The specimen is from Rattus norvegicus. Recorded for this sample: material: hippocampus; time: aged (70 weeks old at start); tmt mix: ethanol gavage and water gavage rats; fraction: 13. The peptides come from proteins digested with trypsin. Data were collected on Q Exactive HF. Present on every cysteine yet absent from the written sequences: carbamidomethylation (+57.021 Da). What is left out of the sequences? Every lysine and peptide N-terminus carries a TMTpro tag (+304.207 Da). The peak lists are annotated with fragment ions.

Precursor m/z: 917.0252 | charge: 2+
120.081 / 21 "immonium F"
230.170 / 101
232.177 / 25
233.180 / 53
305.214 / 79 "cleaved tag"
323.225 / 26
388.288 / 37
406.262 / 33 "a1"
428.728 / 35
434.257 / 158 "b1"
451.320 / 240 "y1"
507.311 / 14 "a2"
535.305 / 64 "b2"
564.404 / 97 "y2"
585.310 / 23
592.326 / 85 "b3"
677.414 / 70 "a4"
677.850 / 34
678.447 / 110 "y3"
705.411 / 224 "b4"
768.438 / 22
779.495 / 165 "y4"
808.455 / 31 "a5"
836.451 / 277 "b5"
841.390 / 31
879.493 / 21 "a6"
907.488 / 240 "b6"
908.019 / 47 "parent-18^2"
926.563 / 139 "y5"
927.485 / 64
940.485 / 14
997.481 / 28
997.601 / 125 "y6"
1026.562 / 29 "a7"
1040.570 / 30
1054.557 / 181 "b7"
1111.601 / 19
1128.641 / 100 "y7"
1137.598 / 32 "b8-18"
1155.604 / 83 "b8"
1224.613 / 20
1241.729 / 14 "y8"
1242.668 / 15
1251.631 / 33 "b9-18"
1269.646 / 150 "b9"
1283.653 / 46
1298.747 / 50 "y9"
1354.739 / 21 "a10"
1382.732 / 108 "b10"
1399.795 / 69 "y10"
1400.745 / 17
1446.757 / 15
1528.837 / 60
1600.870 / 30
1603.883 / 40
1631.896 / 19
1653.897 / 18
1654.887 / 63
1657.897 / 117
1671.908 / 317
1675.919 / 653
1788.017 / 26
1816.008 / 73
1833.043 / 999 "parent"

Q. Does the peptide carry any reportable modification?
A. No, nothing to report.

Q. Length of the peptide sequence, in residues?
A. Its length is 11 residues.

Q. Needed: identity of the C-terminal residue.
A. Residue: lysine (K).

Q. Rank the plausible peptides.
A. ETGLMAFTNLK (high)